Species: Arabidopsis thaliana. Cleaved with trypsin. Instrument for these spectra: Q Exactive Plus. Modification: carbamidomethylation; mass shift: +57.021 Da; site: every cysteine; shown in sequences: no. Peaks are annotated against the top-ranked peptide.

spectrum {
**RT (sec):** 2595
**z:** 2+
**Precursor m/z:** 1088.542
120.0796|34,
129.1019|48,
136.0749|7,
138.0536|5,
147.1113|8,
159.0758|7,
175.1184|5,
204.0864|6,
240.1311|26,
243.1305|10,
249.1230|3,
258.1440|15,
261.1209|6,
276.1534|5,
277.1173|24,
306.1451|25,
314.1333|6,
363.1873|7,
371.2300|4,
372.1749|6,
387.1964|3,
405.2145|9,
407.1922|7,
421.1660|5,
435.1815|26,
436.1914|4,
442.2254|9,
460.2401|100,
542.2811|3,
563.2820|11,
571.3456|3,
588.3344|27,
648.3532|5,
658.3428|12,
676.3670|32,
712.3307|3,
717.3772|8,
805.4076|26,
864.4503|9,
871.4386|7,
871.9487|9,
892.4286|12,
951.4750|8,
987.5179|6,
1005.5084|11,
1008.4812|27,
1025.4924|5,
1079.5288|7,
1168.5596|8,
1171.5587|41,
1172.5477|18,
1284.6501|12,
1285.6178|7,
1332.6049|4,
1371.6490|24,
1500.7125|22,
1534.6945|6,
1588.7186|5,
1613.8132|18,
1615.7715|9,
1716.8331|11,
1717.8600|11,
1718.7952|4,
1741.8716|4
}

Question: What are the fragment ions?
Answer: [(120.0796, "imm F"), (129.1019, "y1-H2O"), (136.0749, "imm Y"), (147.1113, "y1"), (159.0758, "b2"), (249.1230, "int FE-CO"), (258.1440, "y2-H2O"), (276.1534, "y2"), (277.1173, "int FE"), (306.1451, "b3"), (314.1333, "int PSE"), (363.1873, "y3"), (371.2300, "int EKL"), (405.2145, "int FEK"), (407.1922, "a4"), (435.1815, "b4"), (442.2254, "y4-H2O"), (460.2401, "y4"), (563.2820, "b5"), (588.3344, "y5"), (658.3428, "b6-H2O"), (676.3670, "b6"), (717.3772, "y6"), (805.4076, "b7"), (864.4503, "y7"), (871.4386, "y15++"), (892.4286, "b8"), (951.4750, "y8"), (987.5179, "b9-H2O"), (1005.5084, "b9"), (1008.4812, "y9"), (1079.5288, "precursor-H2O++"), (1171.5587, "y10"), (1284.6501, "y11"), (1500.7125, "y13"), (1613.8132, "y14"), (1716.8331, "b15"), (1741.8716, "y15")]

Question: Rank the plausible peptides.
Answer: SAFEKLESIYGSFEKPSEK (confidence 0.99)

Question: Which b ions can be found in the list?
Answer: b2, b3, b4, b5, b6, b7, b8, b9 and b15.

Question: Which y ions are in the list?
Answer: y1, y2, y3, y4, y5, y6, y7, y8, y9, y10, y11, y13, y14 and y15.